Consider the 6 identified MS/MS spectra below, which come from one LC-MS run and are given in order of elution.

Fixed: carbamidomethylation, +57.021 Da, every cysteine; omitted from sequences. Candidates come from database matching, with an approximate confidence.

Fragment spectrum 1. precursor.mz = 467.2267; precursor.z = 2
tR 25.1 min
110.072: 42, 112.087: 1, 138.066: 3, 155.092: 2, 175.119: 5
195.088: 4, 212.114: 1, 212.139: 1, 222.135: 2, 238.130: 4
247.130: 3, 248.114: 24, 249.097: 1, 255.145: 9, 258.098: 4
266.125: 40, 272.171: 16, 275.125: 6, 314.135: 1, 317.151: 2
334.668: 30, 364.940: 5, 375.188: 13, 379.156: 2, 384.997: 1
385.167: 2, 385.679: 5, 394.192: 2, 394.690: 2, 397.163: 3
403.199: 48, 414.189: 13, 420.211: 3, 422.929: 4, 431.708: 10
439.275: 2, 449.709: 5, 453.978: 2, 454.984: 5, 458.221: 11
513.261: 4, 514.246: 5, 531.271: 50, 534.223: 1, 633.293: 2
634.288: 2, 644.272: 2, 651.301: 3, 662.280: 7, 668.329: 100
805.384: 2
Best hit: AGHHQMPR (99%)
Elemental formula: C38H60N16O10S; Theoretical neutral mass: 932.4399 Da; Protein's organism: Homo sapiens
Assigned peaks: y1 (175.12); y2 (272.17); y4 (531.27); y5 (668.33); y5^2+ (334.67); y6 (805.38); y6^2+ (403.20); y7^2+ (431.71); b3 (266.13); b6 (662.28); y2-17 (255.15); y4-18 (513.26); y4-17 (514.25); y5-17 (651.30); b3-18 (248.11); b6-18 (644.27); a3 (238.13); a6 (634.29); p-18^2+ (458.22); internal-GH (195.09); internal-HH-28 (247.13); internal-HH (275.13); internal-HQM (397.16); internal-HHQM (534.22); imm(H) (110.07); imm(R-17) (112.09)

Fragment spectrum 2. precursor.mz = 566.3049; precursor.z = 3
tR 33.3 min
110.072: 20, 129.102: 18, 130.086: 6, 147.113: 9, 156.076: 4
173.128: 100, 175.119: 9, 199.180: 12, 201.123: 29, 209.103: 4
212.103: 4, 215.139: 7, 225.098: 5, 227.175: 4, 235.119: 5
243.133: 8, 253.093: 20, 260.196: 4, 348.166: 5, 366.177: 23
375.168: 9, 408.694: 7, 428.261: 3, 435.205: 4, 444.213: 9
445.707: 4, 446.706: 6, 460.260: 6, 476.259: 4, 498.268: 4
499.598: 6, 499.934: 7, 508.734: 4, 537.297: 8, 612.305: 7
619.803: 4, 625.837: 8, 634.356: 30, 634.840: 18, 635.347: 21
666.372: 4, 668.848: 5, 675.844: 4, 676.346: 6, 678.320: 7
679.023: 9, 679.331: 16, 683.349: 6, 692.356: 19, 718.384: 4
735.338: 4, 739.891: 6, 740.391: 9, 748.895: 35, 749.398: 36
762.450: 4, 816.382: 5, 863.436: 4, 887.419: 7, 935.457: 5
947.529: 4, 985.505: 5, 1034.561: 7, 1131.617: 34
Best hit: SLIDHPSGQKPNYIK (99%)
Elemental formula: C76H121N21O23; Theoretical neutral mass: 1695.8944 Da; Protein's organism: Homo sapiens
Assigned peaks: y1 (147.11); y2 (260.20); y4 (537.30); y5 (634.36); y6 (762.45); y8 (947.53); y9 (1034.56); y10 (1131.62); y11^2+ (634.84); y12^2+ (692.36); y13^2+ (748.90); y13^3+ (499.60); b2 (201.12); b9 (935.46); y1-18 (129.10); y1-17 (130.09); y11-18^2+ (625.84); y12-18^2+ (683.35); y13-18^2+ (739.89); a2 (173.13); internal-LI-28 (199.18); internal-PN (212.10); internal-DH-28 (225.10); internal-LI (227.18); internal-HP (235.12); internal-DH (253.09); internal-IDH (366.18); internal-PNY (375.17); internal-PSGQK (498.27); imm(H) (110.07); y13^3+ M+1 (499.93); y11^2+ M+1 (635.35); y13-18^2+ M+1 (740.39); y13^2+ M+1 (749.40)

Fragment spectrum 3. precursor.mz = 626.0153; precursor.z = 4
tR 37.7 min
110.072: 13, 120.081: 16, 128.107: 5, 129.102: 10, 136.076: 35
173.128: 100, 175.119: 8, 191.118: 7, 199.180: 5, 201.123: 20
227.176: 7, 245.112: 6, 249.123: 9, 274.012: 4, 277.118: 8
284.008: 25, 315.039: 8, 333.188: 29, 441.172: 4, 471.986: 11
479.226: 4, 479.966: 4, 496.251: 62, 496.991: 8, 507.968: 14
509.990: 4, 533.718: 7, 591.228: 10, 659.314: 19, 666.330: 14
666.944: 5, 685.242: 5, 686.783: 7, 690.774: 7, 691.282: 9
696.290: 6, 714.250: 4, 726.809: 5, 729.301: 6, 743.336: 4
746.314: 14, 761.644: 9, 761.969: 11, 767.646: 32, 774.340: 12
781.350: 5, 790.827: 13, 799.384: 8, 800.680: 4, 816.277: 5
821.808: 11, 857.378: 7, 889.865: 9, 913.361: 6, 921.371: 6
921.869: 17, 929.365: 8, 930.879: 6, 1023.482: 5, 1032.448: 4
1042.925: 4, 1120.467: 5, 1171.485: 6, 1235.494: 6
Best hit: TVDTSHEDMIHDAQM(+15.99)DYYGTR (99%)
Elemental formula: C103H153N29O40S2; Theoretical neutral mass: 2500.0271 Da; Protein's organism: Homo sapiens
Assigned peaks: y1 (175.12); y3 (333.19); y4 (496.25); y5 (659.31); y6 (774.34); y7 (921.37); y9 (1120.47); y10 (1235.49); y11^2+ (686.78); y15^2+ (930.88); y17^2+ (1042.93); y18^3+ (729.30); y19^3+ (767.65); b2 (201.12); b12^2+ (691.28); b13^2+ (726.81); b14^2+ (790.83); b16^2+ (921.87); y4-17 (479.23); y7-64 (857.38); b16-17^2+ (913.36); a2 (173.13); internal-DTSH (441.17); imm(H) (110.07); imm(Y) (136.08)

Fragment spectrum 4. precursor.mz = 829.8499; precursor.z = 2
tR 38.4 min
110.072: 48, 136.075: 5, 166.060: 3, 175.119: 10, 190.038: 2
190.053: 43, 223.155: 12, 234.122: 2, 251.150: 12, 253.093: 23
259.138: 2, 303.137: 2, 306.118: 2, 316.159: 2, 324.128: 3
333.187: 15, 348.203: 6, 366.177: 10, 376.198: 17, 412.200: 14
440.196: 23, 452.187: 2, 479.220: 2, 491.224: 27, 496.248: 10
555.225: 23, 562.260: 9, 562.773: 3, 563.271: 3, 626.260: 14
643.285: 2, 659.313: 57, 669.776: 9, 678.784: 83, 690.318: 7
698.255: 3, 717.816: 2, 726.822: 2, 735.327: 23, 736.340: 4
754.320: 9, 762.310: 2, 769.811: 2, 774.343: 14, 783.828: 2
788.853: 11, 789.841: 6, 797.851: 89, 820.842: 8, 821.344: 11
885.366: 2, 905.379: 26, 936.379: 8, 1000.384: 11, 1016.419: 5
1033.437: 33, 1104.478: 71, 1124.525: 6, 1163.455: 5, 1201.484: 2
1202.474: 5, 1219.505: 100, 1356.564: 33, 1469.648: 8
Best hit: (+42.01)-M(+15.99)IHDAQMDYYGTR (99%)
Elemental formula: C70H103N19O24S2; Theoretical neutral mass: 1657.6865 Da; Protein's organism: Homo sapiens
Assigned peaks: y1 (175.12); y3 (333.19); y4 (496.25); y5 (659.31); y6 (774.34); y7 (905.38); y8 (1033.44); y9 (1104.48); y10 (1219.51); y11 (1356.56); y11^2+ (678.78); y12 (1469.65); y12^2+ (735.33); b1 (190.05); b2 (303.14); b3 (440.20); b4 (555.23); b5 (626.26); b6 (754.32); b7 (885.37); b8 (1000.38); b9 (1163.46); y2-17 (259.14); y3-17 (316.16); y4-17 (479.22); y8-17 (1016.42); y10-18 (1201.48); y10-17 (1202.47); y11-18^2+ (669.78); b3-64 (376.20); b4-64 (491.22); b5-64 (562.26); b6-64 (690.32); a3 (412.20); p-64^2+ (797.85); p-18^2+ (820.84); p-17^2+ (821.34); internal-IH-28 (223.16); internal-IH (251.15); internal-HD (253.09); internal-HDA (324.13); internal-IHD (366.18); internal-HDAQ (452.19); imm(H) (110.07); imm(Y) (136.08)

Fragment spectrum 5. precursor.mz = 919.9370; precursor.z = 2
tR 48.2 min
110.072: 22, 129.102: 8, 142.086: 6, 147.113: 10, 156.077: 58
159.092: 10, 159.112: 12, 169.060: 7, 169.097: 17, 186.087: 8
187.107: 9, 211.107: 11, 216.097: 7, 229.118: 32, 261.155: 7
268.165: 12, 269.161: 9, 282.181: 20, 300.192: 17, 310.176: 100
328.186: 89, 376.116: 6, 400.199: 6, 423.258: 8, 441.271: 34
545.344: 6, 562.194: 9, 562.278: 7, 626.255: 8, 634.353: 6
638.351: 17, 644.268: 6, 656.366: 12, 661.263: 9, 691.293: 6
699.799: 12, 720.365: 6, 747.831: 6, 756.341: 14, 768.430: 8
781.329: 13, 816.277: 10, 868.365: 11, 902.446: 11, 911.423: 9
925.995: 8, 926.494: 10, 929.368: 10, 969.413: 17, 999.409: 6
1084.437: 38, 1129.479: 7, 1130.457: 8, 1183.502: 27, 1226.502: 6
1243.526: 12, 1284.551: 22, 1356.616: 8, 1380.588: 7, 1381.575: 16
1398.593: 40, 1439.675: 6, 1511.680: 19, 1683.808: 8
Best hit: (+42.01)-VSVINTVDTSHEDMIH (99%)
Elemental formula: C77H123N21O29S; Theoretical neutral mass: 1837.8516 Da; Protein's organism: Homo sapiens
Assigned peaks: y1 (156.08); y2 (269.16); y3 (400.20); y5 (644.27); y6 (781.33); y7 (868.37); y8 (969.41); y9 (1084.44); y10 (1183.50); y11 (1284.55); y12 (1398.59); y12^2+ (699.80); y13 (1511.68); y13^2+ (756.34); b1 (142.09); b2 (229.12); b3 (328.19); b4 (441.27); b6 (656.37); b13 (1439.68); y5-18 (626.26); y12-18 (1380.59); y12-17 (1381.58); y12-17^2+ (691.29); y13-17^2+ (747.83); b2-18 (211.11); b3-18 (310.18); b4-18 (423.26); b6-18 (638.35); a3 (300.19); p-17^2+ (911.42); internal-SV-28 (159.11); internal-SV-18 (169.10); internal-SV (187.11); internal-NT (216.10); internal-EDM (376.12); imm(H) (110.07)

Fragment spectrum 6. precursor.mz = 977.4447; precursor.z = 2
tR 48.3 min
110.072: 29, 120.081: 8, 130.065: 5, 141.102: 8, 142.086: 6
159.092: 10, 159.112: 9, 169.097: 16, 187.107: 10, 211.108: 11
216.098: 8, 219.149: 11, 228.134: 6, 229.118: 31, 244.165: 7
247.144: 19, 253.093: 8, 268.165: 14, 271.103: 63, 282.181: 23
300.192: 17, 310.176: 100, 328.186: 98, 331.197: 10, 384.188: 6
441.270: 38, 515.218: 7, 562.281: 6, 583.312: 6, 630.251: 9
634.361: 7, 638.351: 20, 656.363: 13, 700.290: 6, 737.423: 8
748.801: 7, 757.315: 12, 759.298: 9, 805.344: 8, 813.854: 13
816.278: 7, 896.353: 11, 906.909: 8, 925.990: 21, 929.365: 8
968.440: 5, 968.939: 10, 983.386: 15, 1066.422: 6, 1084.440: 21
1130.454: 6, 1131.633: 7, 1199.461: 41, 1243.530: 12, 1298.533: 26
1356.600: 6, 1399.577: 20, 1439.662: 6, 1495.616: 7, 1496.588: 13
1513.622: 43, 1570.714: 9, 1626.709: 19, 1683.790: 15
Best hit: (+42.01)-VSVINTVDTSHEDMIHD (99%)
Elemental formula: C81H128N22O32S; Theoretical neutral mass: 1952.8786 Da; Protein's organism: Homo sapiens
Assigned peaks: y2 (271.10); y3 (384.19); y5 (630.25); y6 (759.30); y7 (896.35); y8 (983.39); y9 (1084.44); y10 (1199.46); y11 (1298.53); y12 (1399.58); y12^2+ (700.29); y13 (1513.62); y13^2+ (757.32); y14 (1626.71); y14^2+ (813.85); y16^2+ (906.91); b1 (142.09); b2 (229.12); b3 (328.19); b4 (441.27); b6 (656.36); b13 (1439.66); b14 (1570.71); b15 (1683.79); y2-18 (253.09); y9-18 (1066.42); y13-18 (1495.62); y13-17 (1496.59); y13-17^2+ (748.80); y14-17^2+ (805.34); b2-18 (211.11); b3-18 (310.18); b6-18 (638.35); b7-18 (737.42); a3 (300.19); p-18^2+ (968.44); p-17^2+ (968.94); internal-SV-28 (159.11); internal-SV-18 (169.10); internal-SV (187.11); internal-NT (216.10); internal-IN (228.13); imm(H) (110.07)

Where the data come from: Sampled organism(s): Homo sapiens. Fragmentation was done with HCD.